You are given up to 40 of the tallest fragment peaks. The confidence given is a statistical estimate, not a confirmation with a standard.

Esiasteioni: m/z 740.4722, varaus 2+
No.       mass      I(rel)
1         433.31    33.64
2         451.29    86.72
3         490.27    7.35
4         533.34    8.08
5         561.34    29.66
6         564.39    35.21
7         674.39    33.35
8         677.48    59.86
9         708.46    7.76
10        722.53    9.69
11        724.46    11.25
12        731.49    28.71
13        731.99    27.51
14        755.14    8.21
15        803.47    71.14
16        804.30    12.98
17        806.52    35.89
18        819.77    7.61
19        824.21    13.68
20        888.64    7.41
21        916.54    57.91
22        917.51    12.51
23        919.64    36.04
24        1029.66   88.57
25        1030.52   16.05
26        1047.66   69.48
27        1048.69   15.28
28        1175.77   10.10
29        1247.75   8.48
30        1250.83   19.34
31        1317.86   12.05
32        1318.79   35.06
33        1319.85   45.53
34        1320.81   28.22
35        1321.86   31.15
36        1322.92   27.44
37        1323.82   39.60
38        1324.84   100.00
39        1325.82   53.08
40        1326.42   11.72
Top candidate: [TMTpro]-QGALELIK[TMTpro]
Probability: 0.99
Modifications: a TMTpro tag on the N-terminus and a TMTpro tag on K8 | Chemical formula: C55[13C]14H120N12[15N]4O18 | Calculated mass: 1478.9318 Da | Error: -1.3 ppm | Explained intensity: 60% | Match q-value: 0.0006 | Residues whose order the peaks leave open: none
Ion assignments: b1 at 433.31; y1 at 451.29; b2 at 490.27; a3 at 533.34; b3 at 561.34; y2 at 564.39; b4 at 674.39; y3 at 677.48; prec-H2O++ at 731.49; b5 at 803.47; b5 isotope at 804.30; y4 at 806.52; a6 at 888.64; b6 at 916.54; b6 isotope at 917.51; y5 at 919.64; b7 at 1029.66; b7 isotope at 1030.52; y7 at 1047.66; y7 isotope at 1048.69

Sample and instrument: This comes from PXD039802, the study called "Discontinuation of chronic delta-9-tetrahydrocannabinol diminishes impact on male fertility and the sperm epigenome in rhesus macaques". The sample originates from Macaca mulatta. Sample details: run type: fraction series; material: seminal fluid; mixed conditions: pre-THC, moderate THC, heavy THC and post-discontinuation samples plus pooled reference. Proteolysis was carried out with trypsin. What were the spectra measured on? Orbitrap Fusion. Fragments were measured at unit resolution, so match them within 0.5 m/z.